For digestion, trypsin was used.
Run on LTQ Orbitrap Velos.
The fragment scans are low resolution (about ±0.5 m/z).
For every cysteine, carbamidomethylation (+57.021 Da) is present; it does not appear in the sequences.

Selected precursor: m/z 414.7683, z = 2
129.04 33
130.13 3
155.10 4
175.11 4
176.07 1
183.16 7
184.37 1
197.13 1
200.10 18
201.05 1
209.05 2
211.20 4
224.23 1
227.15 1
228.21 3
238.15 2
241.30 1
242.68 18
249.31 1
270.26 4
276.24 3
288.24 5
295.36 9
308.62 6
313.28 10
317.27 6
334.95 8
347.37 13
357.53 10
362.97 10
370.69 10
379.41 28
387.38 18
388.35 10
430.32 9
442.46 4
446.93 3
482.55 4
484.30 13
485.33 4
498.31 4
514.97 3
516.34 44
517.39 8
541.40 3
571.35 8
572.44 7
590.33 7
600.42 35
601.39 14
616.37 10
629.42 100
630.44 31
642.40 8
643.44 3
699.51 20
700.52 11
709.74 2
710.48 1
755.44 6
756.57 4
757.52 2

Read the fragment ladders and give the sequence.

Precursor m/z 414.7683, charge 2+, neutral mass 827.522 Da.

Reading from the C-terminal end, the y series starts at water plus a proton (19.018):
y1 175.11: +156.09 = R
y2 288.24: +113.13 = L/I
y3 387.38: +99.14 = V
y4 516.34: +128.96 = E
y5 629.42: +113.08 = L/I
What remains between the final y ion and the whole peptide (MH+)? 199.11 = a gap that could be A + K/Q

Series: b; read from: N-terminus; start: a proton (1.007):
b2 200.10: +199.09 = a gap that could be A + K/Q
b3 313.28: +113.18 = L/I
b5 541.40: +228.12 = a gap that could be D + L/I, or E + V, or M + P, or N + N
Delta mass, final b ion to full peptide (MH+ minus water): 269.12 = a gap that could be L/I + R

These singly charged ions give only part of the sequence: (199.09 Da)LEVLR. Leu and Ile weigh the same, so both are written L.

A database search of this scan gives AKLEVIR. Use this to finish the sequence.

Gap 199.09 -> AK (199.132)
Its calculated mass is 827.523 Da, and the precursor gives 827.522.

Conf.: 95%
Peaks accounted for:
  629.42 y5
  516.34 y4
  630.44 y5 iso1
  379.41 y6^2
  387.38 y3
  200.10 b2
  313.28 b3
  295.36 b3-H2O
  517.39 y4 iso1
  183.16 b2-NH3
  288.24 y2
  270.26 y2-H2O
  175.11 y1
  498.31 y4-H2O
  541.40 b5